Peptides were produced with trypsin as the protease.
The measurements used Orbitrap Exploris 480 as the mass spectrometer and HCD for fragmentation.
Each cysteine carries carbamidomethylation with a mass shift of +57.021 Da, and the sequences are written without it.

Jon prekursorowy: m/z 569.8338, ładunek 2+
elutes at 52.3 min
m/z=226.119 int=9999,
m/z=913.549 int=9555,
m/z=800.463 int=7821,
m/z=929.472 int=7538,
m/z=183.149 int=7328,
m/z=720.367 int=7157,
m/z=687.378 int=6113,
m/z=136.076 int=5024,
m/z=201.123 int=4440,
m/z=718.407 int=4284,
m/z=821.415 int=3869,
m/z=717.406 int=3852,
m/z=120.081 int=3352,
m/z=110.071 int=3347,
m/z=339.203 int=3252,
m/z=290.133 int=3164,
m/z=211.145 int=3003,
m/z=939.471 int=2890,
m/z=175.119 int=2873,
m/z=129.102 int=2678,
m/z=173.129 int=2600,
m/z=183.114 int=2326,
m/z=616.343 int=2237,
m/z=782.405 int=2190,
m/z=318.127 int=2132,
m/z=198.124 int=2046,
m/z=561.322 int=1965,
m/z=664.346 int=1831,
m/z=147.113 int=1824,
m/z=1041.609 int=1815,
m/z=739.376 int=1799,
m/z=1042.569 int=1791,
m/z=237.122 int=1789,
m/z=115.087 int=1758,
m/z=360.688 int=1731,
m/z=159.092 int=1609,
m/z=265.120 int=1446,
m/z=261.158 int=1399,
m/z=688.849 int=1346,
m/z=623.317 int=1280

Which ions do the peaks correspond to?
175.12: y1 +R; 616.34: y5; 687.38: y6 +A; 800.46: y7 +L; 913.55: y8 +I; 1041.61: y9 +Q; 226.12: b2 +PQ; 339.20: b3 +I; 198.12: a2; 561.32: prec-NH3^2

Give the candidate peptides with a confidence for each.
PQILAALQER (confidence 99%)

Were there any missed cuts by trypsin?
None were missed.

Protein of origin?
Nucleosome assembly protein 1-like 1 (Nap1l1, P28656), residues 46 to 55.

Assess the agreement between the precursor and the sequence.
+2.1 ppm, based on a calculated m/z of 569.8326.